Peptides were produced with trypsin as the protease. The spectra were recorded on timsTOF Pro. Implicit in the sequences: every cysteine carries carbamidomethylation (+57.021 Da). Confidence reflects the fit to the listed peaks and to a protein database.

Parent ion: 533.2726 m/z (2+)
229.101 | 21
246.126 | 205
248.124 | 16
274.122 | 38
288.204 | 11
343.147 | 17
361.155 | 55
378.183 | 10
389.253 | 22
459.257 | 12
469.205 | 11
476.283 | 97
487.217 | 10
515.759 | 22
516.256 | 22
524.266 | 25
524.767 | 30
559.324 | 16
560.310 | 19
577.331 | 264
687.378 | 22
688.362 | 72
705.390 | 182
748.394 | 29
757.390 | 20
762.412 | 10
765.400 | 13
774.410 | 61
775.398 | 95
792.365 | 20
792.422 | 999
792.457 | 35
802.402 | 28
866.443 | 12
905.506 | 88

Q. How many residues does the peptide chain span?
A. Peptide length = 9 residues.

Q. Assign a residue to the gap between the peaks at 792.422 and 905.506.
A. Gap: 113.084 | Match: leucine or isoleucine (L/I) | Residue mass: 113.084

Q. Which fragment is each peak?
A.
288.20 y2
389.25 y3
476.28 y4
577.33 y5
705.39 y6
792.42 y7
905.51 y8
274.12 b2
361.16 b3
459.26 y4-NH3
559.32 y5-H2O
560.31 y5-NH3
687.38 y6-H2O
688.36 y6-NH3
774.41 y7-H2O
775.40 y7-NH3
343.15 b3-H2O
246.13 a2
524.27 precursor-H2O^2
524.77 precursor-H2O^2+i

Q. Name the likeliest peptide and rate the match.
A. CLSQTSTLR - 0.99

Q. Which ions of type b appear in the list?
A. b2 and b3.

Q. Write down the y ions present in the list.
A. y2, y3, y4, y5, y6, y7 and y8.

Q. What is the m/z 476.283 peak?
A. The ion y4 gives the peak at m/z 476.283; it corresponds to the last 4 residues (STLR), charge 1+.

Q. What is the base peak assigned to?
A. m/z 792.422 is identified as y7, representing the last 7 residues (SQTSTLR), charge 1+.